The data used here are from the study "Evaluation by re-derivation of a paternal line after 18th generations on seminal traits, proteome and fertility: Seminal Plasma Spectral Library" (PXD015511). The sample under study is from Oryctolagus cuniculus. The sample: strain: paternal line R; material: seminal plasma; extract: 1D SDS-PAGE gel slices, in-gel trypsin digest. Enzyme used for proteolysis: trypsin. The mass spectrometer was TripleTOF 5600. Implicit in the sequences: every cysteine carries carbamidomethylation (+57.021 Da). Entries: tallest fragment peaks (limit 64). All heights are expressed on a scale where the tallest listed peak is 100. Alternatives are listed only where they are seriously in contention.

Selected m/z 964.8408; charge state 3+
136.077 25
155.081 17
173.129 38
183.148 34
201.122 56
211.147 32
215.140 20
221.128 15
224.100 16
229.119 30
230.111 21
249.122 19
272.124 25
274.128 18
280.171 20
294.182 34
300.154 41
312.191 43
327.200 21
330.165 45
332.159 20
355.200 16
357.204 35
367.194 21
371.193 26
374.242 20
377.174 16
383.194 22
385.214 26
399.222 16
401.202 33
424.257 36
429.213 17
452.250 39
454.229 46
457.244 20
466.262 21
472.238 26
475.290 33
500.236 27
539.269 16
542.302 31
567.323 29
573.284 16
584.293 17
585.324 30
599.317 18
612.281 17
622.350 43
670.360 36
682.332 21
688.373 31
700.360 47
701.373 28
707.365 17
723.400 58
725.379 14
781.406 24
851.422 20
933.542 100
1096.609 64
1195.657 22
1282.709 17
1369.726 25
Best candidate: TVEAALDVLCPSGPISSVYPLTFTQVK (0.99)
Elemental formula: C131H210N30O41S; Calculated mass: 2891.4990 Da; Cleavages seen: 15 of 26; Protein: Beta-galactosidase (GLB1, G1SPR5); Protein positions: 508-534; Precursor neutral mass: 2891.501 Da; Order not shown by the fragments: T1-V2, V8-I15, P20-L21, Q25-K27
Assignments:
- 374.242: y(3)
- 475.290: y(4)
- 622.350: y(5)
- 723.400: y(6)
- 933.542: y(8)
- 1096.609: y(9)
- 1195.657: y(10)
- 1282.709: y(11)
- 1369.726: y(12)
- 201.122: b(2)
- 330.165: b(3)
- 401.202: b(4)
- 472.238: b(5)
- 585.324: b(6)
- 700.360: b(7)
- 383.194: b(4)-H2O
- 454.229: b(5)-H2O
- 567.323: b(6)-H2O
- 682.332: b(7)-H2O
- 781.406: b(8)-H2O
- 173.129: a(2)
- 155.081: internal GP
- 215.140: internal LT
- 221.128: internal TF-CO
- 229.119: internal VE
- 249.122: internal TF
- 272.124: internal EAA
- 294.182: internal PLT-H2O
- 300.154: internal VEA
- 312.191: internal PLT
- 355.200: internal SGPI
- 371.193: internal VEAA
- 399.222: internal ALDV
- 452.250: internal PSGPI
- 136.077: immonium Y